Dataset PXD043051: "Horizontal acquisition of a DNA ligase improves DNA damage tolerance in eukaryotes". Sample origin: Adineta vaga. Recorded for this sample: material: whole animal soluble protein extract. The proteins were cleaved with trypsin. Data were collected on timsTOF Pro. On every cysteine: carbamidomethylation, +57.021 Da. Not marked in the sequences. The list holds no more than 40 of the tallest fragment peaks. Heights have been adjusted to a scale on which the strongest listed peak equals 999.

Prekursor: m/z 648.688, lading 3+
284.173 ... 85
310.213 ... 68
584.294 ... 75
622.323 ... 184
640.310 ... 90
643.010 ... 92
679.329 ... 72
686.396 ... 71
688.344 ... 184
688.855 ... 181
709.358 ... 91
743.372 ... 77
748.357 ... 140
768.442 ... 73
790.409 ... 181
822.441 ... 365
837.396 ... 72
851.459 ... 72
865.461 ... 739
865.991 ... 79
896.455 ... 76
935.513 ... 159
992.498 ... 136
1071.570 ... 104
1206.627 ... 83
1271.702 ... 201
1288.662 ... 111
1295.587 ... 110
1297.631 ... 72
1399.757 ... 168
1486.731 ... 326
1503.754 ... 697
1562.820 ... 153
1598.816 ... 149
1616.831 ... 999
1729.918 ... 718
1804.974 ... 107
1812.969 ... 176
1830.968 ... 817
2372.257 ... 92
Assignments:
  310.213 b3-H2O
  622.323 y5
  643.010 parent-NH3(3+)
  688.344 y12(2+)
  709.358 y6
  743.372 y13-H2O(2+)
  822.441 y7
  865.461 y15(2+)
  992.498 b9-NH3
  1288.662 y11
  1486.731 y13-NH3
  1503.754 y13
  1598.816 y14-H2O
  1616.831 y14
  1729.918 y15
  1812.969 y16-H2O
  1830.968 y16
Top candidate: ITLIQSTDHILSTMDKK
Probability: 99%
PTMs: none
Calculated monoisotopic mass: 1943.0398 Da
Cleavages seen: 9 of 16
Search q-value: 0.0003
Neutral mass: 1943.042 Da
Order not fixed by the main ion series: T7-I10, T13-K17